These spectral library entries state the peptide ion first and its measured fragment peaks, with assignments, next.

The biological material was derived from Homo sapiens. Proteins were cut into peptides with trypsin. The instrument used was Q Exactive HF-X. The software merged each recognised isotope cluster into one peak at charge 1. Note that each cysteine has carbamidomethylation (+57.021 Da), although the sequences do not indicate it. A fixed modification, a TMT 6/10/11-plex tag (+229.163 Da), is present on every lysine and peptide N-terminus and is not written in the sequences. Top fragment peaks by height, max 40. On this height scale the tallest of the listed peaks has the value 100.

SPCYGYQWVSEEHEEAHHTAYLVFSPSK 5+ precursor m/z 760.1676
[110.071,22] "H immonium"
[120.081,38] "F immonium"
[136.076,29] "Y immonium"
[157.097,6]
[159.092,18] "W immonium"
[230.171,73] "intact tag"
[248.181,12]
[313.244,7]
[317.203,8] "b1"
[376.276,26] "y1"
[463.308,46] "y2"
[473.292,5]
[560.361,100] "y3"
[574.286,10] "b3"
[647.393,24] "y4"
[732.393,61]
[742.376,12]
[794.372,26] "b5"
[794.459,6] "y5"
[957.435,16] "b6"
[1085.494,19] "b7"
[1271.573,13] "b8"
[1455.793,40]
[2110.906,7] "b15"
[2181.944,9] "b16"
[2280.269,11]
[2291.006,6] "a17"
[2319.001,12] "b17"
[2456.059,5] "b18"
[2512.087,9]
[2539.094,10] "b19-18"
[2557.109,13] "b19"
[2584.119,6]
[2610.137,16] "b20-18"
[2628.146,22] "b20"
[2745.194,6]
[2763.216,16] "a21"
[2791.210,20] "b21"
[2904.291,6] "b22"
[3036.729,10]
Confidence: very high, 99%

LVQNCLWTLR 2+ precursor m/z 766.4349
[110.071,11]
[158.092,9] "y1-17"
[159.092,21] "W immonium"
[175.119,51] "y1"
[187.144,6]
[188.160,7]
[197.129,6]
[230.170,89] "intact tag"
[248.181,10]
[271.176,6] "y2-17"
[273.212,7]
[288.203,6] "y2"
[301.207,7]
[315.259,24] "a1"
[343.254,37] "b1"
[376.276,8]
[416.234,32]
[442.323,18] "b2"
[529.318,11]
[570.381,12] "b3"
[676.387,7]
[684.425,9] "b4"
[701.451,8]
[741.426,81]
[753.445,11]
[791.414,50]
[816.460,7] "a5"
[844.455,21] "b5"
[957.540,15] "b6"
[962.488,7] "y7"
[987.537,7]
[1090.547,14] "y8"
[1116.607,8]
[1143.619,7] "b7"
[1189.616,22] "y9"
[1302.698,11]
[1358.718,7]
[1374.737,92]
[1514.837,6]
[1531.858,100] "prec"
Confidence: very high, 99%